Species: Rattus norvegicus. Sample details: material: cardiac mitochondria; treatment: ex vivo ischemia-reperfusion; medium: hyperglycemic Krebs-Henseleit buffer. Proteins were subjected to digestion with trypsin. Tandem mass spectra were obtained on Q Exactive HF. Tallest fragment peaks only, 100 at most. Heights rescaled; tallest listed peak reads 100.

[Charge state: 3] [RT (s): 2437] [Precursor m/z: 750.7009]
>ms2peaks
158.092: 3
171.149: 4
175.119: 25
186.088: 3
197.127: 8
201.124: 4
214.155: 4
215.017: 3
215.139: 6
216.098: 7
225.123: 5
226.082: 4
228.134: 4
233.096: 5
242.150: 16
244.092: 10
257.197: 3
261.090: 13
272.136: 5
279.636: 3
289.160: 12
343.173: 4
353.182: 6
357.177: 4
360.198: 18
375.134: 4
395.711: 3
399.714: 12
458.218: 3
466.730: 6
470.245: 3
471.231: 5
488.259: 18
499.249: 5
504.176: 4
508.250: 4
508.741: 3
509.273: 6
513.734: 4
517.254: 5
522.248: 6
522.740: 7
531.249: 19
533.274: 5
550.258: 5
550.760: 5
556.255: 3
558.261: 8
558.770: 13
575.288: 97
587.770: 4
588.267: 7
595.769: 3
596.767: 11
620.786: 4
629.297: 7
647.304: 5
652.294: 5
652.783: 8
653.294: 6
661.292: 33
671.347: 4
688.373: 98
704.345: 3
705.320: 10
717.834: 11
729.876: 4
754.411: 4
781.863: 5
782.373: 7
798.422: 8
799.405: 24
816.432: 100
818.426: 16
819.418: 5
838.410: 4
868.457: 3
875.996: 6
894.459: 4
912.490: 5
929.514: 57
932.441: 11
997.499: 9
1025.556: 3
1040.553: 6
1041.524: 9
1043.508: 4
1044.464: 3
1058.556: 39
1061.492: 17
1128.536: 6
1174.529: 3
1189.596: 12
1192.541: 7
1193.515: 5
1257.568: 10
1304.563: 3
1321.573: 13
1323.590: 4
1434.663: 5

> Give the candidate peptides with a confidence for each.
1. KKM(ox)EGDLNEMEIQLSQANR (prob. 99%)

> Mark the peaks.
y1 at 175.119 | y2 at 289.160 | y3 at 360.198 | y4 at 488.259 | y5 at 575.288 | y6 at 688.373 | y7 at 816.432 | y8 at 929.514 | y9 at 1058.556 | y10 at 1189.596 | b2 at 257.197 | b4 at 533.274 | b6 at 705.320 | b8 at 932.441 | b8^2 at 466.730 | b9 at 1061.492 | b9^2 at 531.249 | b10 at 1192.541 | b10^2 at 596.767 | b11 at 1321.573 | b11^2 at 661.292 | b12 at 1434.663 | b12^2 at 717.834 | b13^2 at 781.863 | b14^2 at 838.410 | y1-17 at 158.092 | y2-17 at 272.136 | y3-17 at 343.173 | y4-18 at 470.245 | y4-17 at 471.231 | y5-17 at 558.261 | y5-17^2 at 279.636 | y6-17 at 671.347 | y7-18 at 798.422 | y7-17 at 799.405 | y7-18^2 at 399.714 | y8-17 at 912.490 | y9-18 at 1040.553 | y9-17 at 1041.524 | b7-64 at 754.411 | b8-64 at 868.457 | b8-17^2 at 458.218 | b9-64 at 997.499 | b9-17 at 1044.464 | b9-18^2 at 522.248 | b9-17^2 at 522.740 | b10-64 at 1128.536 | b10-18 at 1174.529 | b10-18^2 at 587.770 | b11-64 at 1257.568 | b11-17^2 at 652.783 | AN internal at 186.088 | LS internal at 201.124 | IQ-28 internal at 214.155 | SQ internal at 216.098 | NE-18 internal at 226.082 | LN internal at 228.134 | EM-28 internal at 233.096 | IQ internal at 242.150 | NE internal at 244.092 | EM internal at 261.090 | LNE internal at 357.177 | NEM internal at 375.134 | NEME internal at 504.176